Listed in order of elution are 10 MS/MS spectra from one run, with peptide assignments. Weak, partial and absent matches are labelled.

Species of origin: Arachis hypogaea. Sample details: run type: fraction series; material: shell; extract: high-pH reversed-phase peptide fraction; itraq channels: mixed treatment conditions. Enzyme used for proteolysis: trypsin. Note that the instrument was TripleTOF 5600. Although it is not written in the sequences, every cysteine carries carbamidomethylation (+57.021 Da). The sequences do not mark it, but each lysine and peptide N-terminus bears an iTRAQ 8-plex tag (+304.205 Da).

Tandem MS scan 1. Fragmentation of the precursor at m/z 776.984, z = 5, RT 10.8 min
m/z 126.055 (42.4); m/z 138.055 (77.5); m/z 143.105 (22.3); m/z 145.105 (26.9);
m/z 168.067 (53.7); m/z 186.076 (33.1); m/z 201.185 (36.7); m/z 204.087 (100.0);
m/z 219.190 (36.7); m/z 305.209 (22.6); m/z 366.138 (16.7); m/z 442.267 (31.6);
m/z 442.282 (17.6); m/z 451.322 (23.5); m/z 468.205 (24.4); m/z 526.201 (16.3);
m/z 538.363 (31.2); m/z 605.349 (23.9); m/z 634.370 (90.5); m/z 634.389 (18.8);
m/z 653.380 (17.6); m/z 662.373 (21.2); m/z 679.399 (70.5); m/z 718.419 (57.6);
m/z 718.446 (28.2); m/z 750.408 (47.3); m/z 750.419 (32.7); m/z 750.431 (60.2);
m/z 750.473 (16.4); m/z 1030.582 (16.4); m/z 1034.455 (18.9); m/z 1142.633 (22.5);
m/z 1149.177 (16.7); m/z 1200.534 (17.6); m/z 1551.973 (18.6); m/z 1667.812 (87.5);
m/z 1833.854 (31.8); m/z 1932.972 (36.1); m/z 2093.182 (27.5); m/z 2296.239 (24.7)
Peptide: TLDPAPATAHSDADPSVPPPSADNNNTTAPDSK at M+1
Estimated probability: 20%
Other candidates: TLDPAPATAHSDADPSVPPPSADN(deam)NNTTAPDSK 15%; TLDPAPATAHSDADPSVPPPSADNN(deam)NTTAPDSK 15%; TLDPAPATAHSDADPSVPPPSADNNN(deam)TTAPDSK 10%
The 1 Da shift has two readings: isotope or deamidation.
Assigned peaks (best match):
451.32	y1
634.37	b3
653.38	y3
750.43	y4
1142.63	b9
1667.81	b14
1932.97	b17-H2O

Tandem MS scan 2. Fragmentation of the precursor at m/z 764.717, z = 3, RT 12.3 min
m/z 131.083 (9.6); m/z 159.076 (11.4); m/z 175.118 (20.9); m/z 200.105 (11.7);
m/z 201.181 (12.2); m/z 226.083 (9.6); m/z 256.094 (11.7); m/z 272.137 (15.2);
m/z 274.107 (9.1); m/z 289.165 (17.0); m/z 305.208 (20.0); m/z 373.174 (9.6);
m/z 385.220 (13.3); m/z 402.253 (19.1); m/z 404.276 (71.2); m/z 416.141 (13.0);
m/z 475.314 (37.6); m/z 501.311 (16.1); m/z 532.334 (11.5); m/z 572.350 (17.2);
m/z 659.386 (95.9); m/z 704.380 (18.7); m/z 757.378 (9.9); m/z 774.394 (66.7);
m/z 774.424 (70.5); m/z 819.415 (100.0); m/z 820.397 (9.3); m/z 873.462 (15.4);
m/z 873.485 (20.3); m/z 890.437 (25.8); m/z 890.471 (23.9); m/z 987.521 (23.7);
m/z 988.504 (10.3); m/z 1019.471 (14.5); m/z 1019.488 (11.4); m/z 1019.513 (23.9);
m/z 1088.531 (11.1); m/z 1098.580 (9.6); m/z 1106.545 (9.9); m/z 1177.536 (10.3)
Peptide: VAGGDDAESAQNVN(deam)SAVLNR
Estimated probability: 98%
Assigned peaks:
131.08	int SA-CO
159.08	int SA
175.12	y1
272.14	y2-NH3
289.17	y2
373.17	int VN(deam)SA
385.22	y3-NH3
402.25	y3
404.28	b1
475.31	b2
501.31	y4
532.33	b3
572.35	y5
659.39	y6
704.38	b5
757.38	y7-NH3
774.42	y7
819.42	b6
873.49	y8
890.44	b7
987.52	y9
1019.49	b8
1088.53	b9-H2O
1106.55	b9

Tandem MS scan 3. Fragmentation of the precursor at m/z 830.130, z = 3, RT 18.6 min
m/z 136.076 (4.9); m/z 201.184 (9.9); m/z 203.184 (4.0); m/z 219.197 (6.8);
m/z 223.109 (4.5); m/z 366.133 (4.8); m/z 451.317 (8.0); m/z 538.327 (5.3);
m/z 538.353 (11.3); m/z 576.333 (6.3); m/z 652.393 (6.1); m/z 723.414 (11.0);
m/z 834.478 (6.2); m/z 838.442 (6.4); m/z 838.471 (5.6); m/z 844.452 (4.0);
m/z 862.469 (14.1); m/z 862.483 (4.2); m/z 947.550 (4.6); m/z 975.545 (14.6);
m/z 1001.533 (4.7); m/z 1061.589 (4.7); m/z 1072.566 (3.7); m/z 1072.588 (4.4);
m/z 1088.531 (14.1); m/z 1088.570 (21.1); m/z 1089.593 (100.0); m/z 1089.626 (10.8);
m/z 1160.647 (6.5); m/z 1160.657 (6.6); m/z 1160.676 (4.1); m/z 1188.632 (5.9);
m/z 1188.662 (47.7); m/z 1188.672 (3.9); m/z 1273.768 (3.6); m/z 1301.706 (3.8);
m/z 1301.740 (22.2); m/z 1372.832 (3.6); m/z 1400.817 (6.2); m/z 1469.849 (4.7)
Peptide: RN(deam)GQTLNVLVSYDANSK
Estimated probability: 95%
Assigned peaks:
136.08	imm. Y
451.32	y1
538.35	y2
576.33	b2
652.39	y3
834.48	a5
838.47	y5
844.45	b5-H2O
862.47	b5
975.55	b6
1001.53	y6
1072.57	b7-NH3
1088.57	y7
1089.59	b7
1188.66	b8
1301.74	b9
1400.82	b10
1469.85	b11-H2O

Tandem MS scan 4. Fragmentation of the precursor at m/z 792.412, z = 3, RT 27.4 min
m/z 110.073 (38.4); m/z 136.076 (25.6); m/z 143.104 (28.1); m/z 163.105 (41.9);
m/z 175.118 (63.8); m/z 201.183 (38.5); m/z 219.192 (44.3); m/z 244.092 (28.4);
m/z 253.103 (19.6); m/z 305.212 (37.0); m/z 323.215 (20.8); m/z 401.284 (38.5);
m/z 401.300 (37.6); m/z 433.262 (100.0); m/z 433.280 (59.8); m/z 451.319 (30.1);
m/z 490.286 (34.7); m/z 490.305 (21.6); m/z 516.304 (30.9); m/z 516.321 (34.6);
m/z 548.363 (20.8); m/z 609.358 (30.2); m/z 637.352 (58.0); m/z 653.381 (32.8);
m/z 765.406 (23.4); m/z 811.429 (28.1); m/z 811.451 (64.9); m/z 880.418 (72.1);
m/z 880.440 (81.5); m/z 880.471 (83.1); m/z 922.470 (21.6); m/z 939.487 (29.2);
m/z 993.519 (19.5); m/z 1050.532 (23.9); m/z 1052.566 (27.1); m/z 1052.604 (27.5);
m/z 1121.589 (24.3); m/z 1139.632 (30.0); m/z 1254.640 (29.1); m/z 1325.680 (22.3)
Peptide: QGFQDIGAN(deam)SLQSAHDLLR
Estimated probability: 65%
Other candidates: QGFQDIGANSLQSAHDLLR at M+1 20%
The 1 Da shift has two readings: isotope or deamidation.
Assigned peaks (best match):
110.07	imm. H
175.12	y1
244.09	int QD
305.21	tag ion
401.28	y3
433.26	b1
490.29	b2
516.32	y4
609.36	a3
637.35	b3
653.38	y5
765.41	b4
811.45	y7
880.44	b5
922.47	y8-NH3
939.49	y8
993.52	b6
1050.53	b7
1052.57	y9
1121.59	b8
1139.63	y10
1254.64	y11
1325.68	y12

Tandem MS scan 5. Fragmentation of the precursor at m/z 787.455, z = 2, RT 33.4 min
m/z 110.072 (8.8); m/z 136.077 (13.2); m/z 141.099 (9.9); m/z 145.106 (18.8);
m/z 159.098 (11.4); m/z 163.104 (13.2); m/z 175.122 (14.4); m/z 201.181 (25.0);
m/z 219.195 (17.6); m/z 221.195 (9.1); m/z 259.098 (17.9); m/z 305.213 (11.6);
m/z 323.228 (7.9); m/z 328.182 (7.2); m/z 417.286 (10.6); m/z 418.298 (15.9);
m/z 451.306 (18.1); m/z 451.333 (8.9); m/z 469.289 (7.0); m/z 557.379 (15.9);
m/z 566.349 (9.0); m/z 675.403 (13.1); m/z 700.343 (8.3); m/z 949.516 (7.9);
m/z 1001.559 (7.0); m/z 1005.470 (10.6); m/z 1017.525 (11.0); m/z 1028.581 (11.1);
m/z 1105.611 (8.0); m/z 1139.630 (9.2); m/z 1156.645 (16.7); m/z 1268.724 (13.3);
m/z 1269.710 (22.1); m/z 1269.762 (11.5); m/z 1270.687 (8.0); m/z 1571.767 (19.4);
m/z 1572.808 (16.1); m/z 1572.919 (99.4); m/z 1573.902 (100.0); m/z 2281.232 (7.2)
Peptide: LQELNN(deam)AVLVR
Estimated probability: 65%
Other candidates: LQELN(deam)NAVLVR 10%
The site of the modification is ambiguous.
Assigned peaks (best match):
175.12	y1
305.21	tag ion
418.30	b1
557.38	y5
675.40	b3
1028.58	y9
1139.63	y10-NH3
1156.65	y10

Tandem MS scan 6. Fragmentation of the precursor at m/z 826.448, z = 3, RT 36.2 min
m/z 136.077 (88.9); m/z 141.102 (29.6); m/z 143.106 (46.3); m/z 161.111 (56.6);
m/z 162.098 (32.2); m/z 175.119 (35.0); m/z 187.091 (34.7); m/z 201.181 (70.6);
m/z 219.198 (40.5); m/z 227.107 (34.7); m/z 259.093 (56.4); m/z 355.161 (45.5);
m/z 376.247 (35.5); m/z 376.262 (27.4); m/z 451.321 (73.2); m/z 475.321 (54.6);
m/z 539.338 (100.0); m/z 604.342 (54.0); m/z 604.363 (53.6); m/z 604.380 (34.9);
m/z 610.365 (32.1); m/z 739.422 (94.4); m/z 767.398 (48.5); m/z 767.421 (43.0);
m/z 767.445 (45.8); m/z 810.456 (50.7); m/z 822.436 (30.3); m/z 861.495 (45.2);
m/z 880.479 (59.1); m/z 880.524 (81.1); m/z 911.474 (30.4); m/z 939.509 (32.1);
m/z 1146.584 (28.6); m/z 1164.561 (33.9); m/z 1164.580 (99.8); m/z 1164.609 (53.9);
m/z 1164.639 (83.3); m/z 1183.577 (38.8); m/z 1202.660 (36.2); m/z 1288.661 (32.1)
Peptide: EAATYAFGSILEGPSPEK at M+2
Estimated probability: 60%
Assigned peaks:
136.08	imm. Y
451.32	y1
822.44	b5-H2O
861.50	y5
911.47	b6

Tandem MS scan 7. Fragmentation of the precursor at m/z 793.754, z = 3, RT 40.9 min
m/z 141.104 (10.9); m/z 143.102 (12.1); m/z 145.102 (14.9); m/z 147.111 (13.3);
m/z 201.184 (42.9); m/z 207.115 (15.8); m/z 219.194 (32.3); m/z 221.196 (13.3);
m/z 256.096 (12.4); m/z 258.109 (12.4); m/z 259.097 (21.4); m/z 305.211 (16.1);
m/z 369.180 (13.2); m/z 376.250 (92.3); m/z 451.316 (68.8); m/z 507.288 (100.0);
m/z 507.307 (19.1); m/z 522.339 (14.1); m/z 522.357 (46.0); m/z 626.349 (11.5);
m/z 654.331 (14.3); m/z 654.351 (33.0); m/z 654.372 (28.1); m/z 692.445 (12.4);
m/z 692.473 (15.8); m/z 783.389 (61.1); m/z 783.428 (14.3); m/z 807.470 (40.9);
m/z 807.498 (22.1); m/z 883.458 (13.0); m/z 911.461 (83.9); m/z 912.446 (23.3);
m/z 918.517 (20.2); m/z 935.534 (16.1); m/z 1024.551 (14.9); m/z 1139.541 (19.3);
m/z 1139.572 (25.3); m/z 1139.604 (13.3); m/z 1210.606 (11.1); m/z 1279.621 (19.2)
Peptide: AMFEQIDASFQN(deam)GLAK
Estimated probability: 90%
Assigned peaks:
258.11	int EQ
305.21	tag ion
376.25	b1
451.32	y1
507.29	b2
522.36	y2
654.35	b3
692.47	y4
783.39	b4
807.50	y5
911.46	b5
918.52	y6-NH3
935.53	y6
1024.55	b6
1139.57	b7
1210.61	b8
1279.62	b9-H2O

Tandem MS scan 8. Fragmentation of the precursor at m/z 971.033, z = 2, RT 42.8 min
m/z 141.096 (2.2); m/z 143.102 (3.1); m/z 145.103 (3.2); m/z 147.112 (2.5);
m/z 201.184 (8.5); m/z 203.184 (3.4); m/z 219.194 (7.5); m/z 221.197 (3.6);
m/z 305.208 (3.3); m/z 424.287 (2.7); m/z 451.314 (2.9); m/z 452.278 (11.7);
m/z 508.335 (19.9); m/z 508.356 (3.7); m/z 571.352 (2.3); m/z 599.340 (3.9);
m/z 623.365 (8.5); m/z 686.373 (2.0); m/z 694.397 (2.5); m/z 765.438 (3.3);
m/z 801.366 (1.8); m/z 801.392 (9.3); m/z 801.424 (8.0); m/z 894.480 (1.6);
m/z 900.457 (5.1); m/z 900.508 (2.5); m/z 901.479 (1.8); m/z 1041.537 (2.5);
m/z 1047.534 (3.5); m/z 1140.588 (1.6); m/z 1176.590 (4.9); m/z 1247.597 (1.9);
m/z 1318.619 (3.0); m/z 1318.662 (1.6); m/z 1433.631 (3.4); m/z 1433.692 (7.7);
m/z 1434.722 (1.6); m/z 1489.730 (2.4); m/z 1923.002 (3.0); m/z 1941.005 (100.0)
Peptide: FFSDVFEAAN(deam)GK
Estimated probability: 90%
Assigned peaks:
305.21	tag ion
424.29	a1
451.31	y1
452.28	b1
508.34	y2
571.35	a2
599.34	b2
623.37	y3
686.37	b3
694.40	y4
765.44	y5
801.42	b4
894.48	y6
900.46	b5
1041.54	y7
1047.53	b6
1176.59	b7
1247.60	b8
1318.66	b9
1433.69	b10
1489.73	y11
1941.01	p

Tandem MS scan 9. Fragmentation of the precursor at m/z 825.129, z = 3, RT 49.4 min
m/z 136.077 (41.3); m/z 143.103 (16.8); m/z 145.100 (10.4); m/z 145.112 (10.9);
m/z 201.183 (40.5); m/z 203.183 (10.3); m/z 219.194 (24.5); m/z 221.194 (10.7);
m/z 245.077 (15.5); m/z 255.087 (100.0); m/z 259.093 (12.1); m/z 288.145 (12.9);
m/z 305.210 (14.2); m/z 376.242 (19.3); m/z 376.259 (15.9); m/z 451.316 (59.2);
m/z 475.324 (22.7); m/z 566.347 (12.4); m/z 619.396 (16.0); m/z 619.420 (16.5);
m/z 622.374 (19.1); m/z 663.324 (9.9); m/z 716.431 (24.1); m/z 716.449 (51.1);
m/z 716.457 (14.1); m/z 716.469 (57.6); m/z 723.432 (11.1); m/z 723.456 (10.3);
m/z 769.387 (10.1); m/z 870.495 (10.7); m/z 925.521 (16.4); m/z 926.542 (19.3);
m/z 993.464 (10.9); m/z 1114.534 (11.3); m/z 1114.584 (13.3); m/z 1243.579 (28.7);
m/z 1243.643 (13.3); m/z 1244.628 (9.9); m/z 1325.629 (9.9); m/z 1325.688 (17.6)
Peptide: TVSYAVIEGDLLEYYK at M+2
Estimated probability: 45%
Other candidates: TNCKAM(ox)LSVYLDK at M+2 5%
Another sequence also explains some of the peaks.
Assigned peaks (best match):
136.08	imm. Y
305.21	tag ion
451.32	y1
925.52	b6

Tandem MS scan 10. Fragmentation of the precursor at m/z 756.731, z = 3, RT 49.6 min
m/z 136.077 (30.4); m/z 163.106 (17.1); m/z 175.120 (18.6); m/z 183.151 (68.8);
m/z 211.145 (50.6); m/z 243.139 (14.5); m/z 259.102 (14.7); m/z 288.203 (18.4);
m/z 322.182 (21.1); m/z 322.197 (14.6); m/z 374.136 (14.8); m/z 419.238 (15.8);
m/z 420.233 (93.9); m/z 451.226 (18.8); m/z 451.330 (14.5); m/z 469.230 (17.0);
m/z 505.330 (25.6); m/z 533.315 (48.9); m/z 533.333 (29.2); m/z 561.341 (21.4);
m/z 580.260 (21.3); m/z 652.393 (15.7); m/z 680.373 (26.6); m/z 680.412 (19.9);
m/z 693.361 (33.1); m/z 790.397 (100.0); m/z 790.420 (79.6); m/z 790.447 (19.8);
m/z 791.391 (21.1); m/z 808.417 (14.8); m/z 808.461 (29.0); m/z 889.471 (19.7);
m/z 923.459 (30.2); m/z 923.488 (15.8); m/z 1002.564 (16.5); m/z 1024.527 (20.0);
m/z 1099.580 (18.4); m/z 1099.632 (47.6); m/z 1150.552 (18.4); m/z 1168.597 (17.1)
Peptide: DLFQDTGSPLVPLEEFR at M+1
Estimated probability: 99%
Assigned peaks:
175.12	y1
183.15	int PL-CO
211.15	int PL
322.18	y2
420.23	b1
451.23	y3
469.23	int PLEE
505.33	a2
533.33	b2
652.39	a3
693.36	y5
790.42	y6
790.45	b4-H2O
808.46	b4
889.47	y7
923.49	b5
1002.56	y8
1024.53	b6
1099.63	y9
1150.55	b8-H2O
1168.60	b8